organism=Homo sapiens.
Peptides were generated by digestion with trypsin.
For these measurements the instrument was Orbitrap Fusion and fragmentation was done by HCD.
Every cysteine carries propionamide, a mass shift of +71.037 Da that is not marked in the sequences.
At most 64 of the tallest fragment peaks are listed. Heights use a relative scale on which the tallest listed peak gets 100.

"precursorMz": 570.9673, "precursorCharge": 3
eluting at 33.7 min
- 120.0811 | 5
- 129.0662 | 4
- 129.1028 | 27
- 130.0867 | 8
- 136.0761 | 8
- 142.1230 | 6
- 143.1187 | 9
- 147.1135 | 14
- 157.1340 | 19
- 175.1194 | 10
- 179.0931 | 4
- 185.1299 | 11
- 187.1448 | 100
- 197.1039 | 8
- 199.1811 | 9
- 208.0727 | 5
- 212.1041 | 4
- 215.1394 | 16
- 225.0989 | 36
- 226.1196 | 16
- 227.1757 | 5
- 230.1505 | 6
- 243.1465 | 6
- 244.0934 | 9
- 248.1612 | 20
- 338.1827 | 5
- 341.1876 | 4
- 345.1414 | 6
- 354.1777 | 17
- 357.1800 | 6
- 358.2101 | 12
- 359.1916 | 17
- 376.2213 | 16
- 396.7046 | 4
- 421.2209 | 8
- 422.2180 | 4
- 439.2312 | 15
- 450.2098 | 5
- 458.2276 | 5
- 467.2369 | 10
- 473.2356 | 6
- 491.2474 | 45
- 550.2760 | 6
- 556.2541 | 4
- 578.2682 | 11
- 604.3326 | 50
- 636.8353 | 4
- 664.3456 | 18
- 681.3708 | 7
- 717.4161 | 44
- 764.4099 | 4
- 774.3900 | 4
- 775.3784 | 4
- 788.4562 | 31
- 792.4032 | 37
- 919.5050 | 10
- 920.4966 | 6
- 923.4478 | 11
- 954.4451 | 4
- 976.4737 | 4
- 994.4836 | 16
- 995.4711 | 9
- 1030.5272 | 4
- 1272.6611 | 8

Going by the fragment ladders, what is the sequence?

The 3+ precursor at m/z 570.9673 corresponds to a neutral mass of 1709.880 Da.

Beginning at water plus a proton (19.018), read the y ions from the C-terminus:
y1 147.1135: +128.0957 = K
y2 248.1612: +101.0477 = T
y3 376.2213: +128.0601 = Q
y4 491.2474: +115.0261 = D
y5 604.3326: +113.0852 = L/I
y6 717.4161: +113.0835 = L/I
y7 788.4562: +71.0401 = A
y8 919.5050: +131.0488 = M
y 1272.6611: +353.1561 = a stretch of undetermined residues
From the final y ion to the whole peptide (MH+): 438.23 = a stretch of undetermined residues

b ions, from the N-terminus, starting at a proton (1.007):
b2 215.1394: +214.1321 = a mass that would fit L/I + T
b4 439.2312: +224.0918 = a mass that would fit H + S
b6 664.3456: +225.1144 = a mass that would fit P + Q
b7 792.4032: +128.0576 = Q
b8 923.4478: +131.0446 = M
b9 994.4836: +71.0358 = A

So far the sequence reads <214.1321><224.0918><225.1144>QMALLDQTK, with masses in place of the unread parts. Leu and Ile weigh the same, so both are written L.

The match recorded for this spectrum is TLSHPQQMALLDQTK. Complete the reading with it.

Gap 214.1321 -> TL (214.132)
Gap 224.0918 -> SH (224.091)
Gap 225.1144 -> PQ (225.111)
The whole peptide comes to 1709.877 Da, against 1709.880 measured.

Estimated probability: 99%
Fragment matches: 129.1028 y1-H2O, 130.0867 y1-NH3, 147.1135 y1, 157.1340 int(AL-CO), 185.1299 int(AL), 187.1448 a2, 197.1039 int(SH-CO), 199.1811 int(LL-CO), 215.1394 b2, 225.0989 int(SH), 226.1196 int(PQ), 227.1757 int(LL), 230.1505 y2-H2O, 244.0934 int(DQ), 248.1612 y2, 338.1827 int(LSH), 345.1414 int(DQT), 354.1777 int(PQQ), 357.1800 int(LDQ), 358.2101 y3-H2O, 359.1916 y3-NH3, 376.2213 y3, 396.7046 b7(2+), 421.2209 b4-H2O, 439.2312 b4, 450.2098 int(SHPQ), 458.2276 int(LDQT), 473.2356 y4-H2O, 491.2474 y4, 556.2541 int(PQQMA), 604.3326 y5, 636.8353 y11(2+), 664.3456 b6, 717.4161 y6, 764.4099 a7, 774.3900 b7-H2O, 775.3784 b7-NH3, 788.4562 y7, 792.4032 b7, 919.5050 y8, 923.4478 b8, 976.4737 b9-H2O, 994.4836 b9, 1030.5272 y9-NH3, 1272.6611 y11